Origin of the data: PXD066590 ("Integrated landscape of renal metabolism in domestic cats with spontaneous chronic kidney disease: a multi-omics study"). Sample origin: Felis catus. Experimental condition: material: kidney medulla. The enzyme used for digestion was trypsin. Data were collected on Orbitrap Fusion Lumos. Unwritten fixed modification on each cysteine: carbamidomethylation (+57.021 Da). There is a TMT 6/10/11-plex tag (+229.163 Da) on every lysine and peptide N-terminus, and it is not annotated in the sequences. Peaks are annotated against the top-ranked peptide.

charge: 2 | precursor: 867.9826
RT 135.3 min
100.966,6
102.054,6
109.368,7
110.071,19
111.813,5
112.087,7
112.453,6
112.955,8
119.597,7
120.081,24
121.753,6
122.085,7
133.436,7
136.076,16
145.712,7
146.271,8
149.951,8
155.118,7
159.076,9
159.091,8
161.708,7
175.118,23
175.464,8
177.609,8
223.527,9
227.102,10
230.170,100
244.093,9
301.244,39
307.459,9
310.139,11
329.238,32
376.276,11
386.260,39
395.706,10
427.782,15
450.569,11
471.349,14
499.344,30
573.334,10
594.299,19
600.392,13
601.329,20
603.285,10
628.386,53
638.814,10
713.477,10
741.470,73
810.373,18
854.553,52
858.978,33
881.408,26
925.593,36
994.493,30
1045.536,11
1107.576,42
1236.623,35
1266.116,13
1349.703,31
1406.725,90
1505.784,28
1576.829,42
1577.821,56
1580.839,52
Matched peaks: y1 = 175.118, y5 = 594.299, y7 = 810.373, y8 = 881.408, y9 = 994.493, y10 = 1107.576, y11 = 1236.623, y12 = 1349.703, y13 = 1406.725, b1 = 329.238, b2 = 386.260, b3 = 499.344, b4 = 628.386, b5 = 741.470, b6 = 854.553, b7 = 925.593, a1 = 301.244, a3 = 471.349, a4 = 600.392, a5 = 713.477, prec-H2O^2 = 858.978, int AS = 159.076, int EN = 244.093, imm(E) = 102.054, imm(R-NH3) = 112.087, imm(F) = 120.081, intact tag = 230.170
Top hit: VGLELIASENFASR
Confidence: 99%
Chemical formula: C74[13C]4H128N19[15N]O24 | Calculated monoisotopic mass: 1733.9515 Da | Error: -0.5 ppm | Bonds covered: 9 of 13 | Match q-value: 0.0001 | Protein match: Serine hydroxymethyltransferase (SHMT1, A0ABI7XTY9) | Protein's organism: Felis catus | Measured neutral mass: 1733.951 Da